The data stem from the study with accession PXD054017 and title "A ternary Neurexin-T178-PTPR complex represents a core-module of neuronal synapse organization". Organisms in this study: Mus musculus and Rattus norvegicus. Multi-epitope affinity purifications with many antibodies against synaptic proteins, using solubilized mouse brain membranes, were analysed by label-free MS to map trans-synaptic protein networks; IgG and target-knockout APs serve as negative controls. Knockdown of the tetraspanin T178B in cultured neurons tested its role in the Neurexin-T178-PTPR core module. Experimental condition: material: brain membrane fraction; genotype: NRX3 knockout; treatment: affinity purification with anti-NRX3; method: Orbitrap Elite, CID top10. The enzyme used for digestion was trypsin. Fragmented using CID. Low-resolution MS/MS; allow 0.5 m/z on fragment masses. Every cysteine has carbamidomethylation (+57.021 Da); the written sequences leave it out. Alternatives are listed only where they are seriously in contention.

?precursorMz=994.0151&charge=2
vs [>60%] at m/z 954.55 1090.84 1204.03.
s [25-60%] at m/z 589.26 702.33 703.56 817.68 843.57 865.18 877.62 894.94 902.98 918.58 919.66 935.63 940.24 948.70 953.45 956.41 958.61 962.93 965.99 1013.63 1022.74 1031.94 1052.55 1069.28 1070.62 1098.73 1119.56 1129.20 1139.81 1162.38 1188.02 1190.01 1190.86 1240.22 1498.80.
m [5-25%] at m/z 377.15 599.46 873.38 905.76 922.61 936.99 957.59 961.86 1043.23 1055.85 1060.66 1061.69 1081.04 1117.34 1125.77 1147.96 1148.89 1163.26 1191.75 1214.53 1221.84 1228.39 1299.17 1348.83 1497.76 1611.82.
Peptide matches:
  [Formyl]-SLEQLDELITDLVIDSR (confidence 70%)
  S[Formyl]LEQLDELITDLVIDSR (confidence 15%)
  another sequence or form (confidence 15%)
These differ only in where the modification sits.
Assignments under the best match: y3 (377.15); y5 (589.26); b5 (599.46); y6 (702.33); y7 (817.68); b7 (843.57); y8 (918.58); b8 (956.41); b8+i (957.59); y9-H2O (1013.63); b9-NH3 (1052.55); b13 (1497.76); y14-H2O (1611.82)